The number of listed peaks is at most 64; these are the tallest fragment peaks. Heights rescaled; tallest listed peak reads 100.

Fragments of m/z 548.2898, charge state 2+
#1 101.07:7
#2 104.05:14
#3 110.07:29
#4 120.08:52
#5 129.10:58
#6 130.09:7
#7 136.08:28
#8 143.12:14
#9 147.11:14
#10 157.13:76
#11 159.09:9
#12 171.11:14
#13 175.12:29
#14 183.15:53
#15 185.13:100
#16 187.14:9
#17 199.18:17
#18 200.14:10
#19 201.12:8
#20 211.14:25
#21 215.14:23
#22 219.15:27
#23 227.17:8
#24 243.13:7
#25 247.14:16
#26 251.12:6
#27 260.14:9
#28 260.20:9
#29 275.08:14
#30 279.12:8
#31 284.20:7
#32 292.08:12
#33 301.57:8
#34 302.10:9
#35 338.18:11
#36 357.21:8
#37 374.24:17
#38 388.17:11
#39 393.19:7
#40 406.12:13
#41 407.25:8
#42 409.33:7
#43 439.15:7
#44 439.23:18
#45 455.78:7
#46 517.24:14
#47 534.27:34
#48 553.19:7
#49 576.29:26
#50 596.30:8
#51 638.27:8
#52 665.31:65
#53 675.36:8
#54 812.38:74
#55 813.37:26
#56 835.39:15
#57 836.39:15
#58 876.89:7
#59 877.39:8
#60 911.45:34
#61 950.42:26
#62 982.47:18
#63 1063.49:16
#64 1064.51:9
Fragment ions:
147.11 y1
260.20 y2
374.24 y3
534.27 y4
665.31 y5
812.38 y6
911.45 y7
982.47 y8
185.13 b2
284.20 b3
836.39 b7
129.10 y1-H2O
130.09 y1-NH3
357.21 y3-NH3
517.24 y4-NH3
157.13 a2
143.12 int AV-CO
171.11 int AV
219.15 int VF-CO
247.14 int VF
251.12 int FM-CO
275.08 int C(+57.02)N
279.12 int FM
292.08 int MC(+57.02)
388.17 int C(+57.02)NL
406.12 int MC(+57.02)N
553.19 int FMC(+57.02)N
104.05 immonium M
120.08 immonium F
Putative peptide: LAVFMC(+57.02)NLK
Posterior probability: 99%
Next best: nothing close
PTMs: carbamidomethylation on C6; Chemical formula: C49H82N12O12S2; Intensity explained: 60%; Backbone bonds with an ion: 8 of 8; Neutral mass: 1094.565 Da

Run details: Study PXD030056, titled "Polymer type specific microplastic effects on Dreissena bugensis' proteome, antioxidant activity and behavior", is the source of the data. Species sampled: Dreissena rostriformis bugensis. Sample conditions: material: digestive gland. Protein digestion was performed with trypsin. Instrument for these spectra: Q Exactive HF-X.